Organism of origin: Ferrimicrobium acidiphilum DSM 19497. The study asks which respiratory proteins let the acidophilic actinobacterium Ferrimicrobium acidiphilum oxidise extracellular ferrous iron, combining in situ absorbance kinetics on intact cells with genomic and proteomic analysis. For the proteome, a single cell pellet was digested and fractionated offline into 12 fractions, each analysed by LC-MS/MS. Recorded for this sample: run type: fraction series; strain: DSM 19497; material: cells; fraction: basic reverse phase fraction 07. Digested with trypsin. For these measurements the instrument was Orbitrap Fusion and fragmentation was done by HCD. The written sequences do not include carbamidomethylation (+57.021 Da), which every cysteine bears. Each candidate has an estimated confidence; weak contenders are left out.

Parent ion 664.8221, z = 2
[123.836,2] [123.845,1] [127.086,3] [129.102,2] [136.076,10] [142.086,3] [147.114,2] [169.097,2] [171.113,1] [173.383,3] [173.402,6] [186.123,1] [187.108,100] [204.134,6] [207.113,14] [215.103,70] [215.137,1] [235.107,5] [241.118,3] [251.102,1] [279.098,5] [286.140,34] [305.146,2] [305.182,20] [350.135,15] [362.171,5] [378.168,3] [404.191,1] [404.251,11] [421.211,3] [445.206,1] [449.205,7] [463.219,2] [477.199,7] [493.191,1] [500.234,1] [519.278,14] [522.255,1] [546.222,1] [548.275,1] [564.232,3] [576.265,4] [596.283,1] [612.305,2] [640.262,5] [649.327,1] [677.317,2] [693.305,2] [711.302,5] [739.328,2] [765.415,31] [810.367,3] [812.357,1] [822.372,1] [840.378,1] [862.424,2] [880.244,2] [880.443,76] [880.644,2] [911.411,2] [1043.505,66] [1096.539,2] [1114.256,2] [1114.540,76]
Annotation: nothing assigned
Potential peptides: no peptide assigned
Precursor neutral mass: 1327.630 Da